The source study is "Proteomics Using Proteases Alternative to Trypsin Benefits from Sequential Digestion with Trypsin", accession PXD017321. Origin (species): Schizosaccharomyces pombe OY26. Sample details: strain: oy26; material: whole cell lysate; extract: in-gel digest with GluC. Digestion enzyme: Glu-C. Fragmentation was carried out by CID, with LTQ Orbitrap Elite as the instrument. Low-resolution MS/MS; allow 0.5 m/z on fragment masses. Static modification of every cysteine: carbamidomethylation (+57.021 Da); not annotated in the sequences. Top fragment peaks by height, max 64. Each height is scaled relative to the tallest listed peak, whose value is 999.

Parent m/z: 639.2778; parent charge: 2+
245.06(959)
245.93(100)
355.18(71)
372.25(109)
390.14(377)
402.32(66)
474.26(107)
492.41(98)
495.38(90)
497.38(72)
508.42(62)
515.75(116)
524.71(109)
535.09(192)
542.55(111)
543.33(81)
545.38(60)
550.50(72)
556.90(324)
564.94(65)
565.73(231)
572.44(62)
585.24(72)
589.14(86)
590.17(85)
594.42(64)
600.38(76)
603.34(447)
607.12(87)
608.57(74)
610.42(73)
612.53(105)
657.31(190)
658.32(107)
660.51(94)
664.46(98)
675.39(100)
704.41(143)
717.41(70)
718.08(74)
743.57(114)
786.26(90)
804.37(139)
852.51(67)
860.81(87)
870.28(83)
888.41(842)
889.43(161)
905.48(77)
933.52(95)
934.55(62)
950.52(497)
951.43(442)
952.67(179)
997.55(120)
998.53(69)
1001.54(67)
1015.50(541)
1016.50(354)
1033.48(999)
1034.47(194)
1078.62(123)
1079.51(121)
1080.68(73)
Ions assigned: 245.06 = y2, 355.18 = y3-H2O, 372.25 = b4-H2O, 390.14 = b4, 474.26 = y4, 585.24 = y5-H2O, 603.34 = y5, 657.31 = b7-H2O, 675.39 = b7, 704.41 = y6, 786.26 = b8-H2O, 804.37 = b8, 888.41 = y8, 889.43 = y8 isotope, 905.48 = b9, 1015.50 = b10-H2O, 1016.50 = b10-H2O isotope, 1033.48 = b10, 1034.47 = b10 isotope
Putative peptide: SSNTPSTETQPE
ID confidence: 99%
Alternative assignments: none in contention
Mods: none | Molecular formula: C50H80N14O25 | Precursor mass error: -0.7 ppm | Intensity explained: 53% | Bond coverage: 6 of 11 | Taxon: Schizosaccharomyces pombe | Neutral mass: 1276.541 Da | Residues the ladder does not order: S1-T4, P5-S6, P11-E12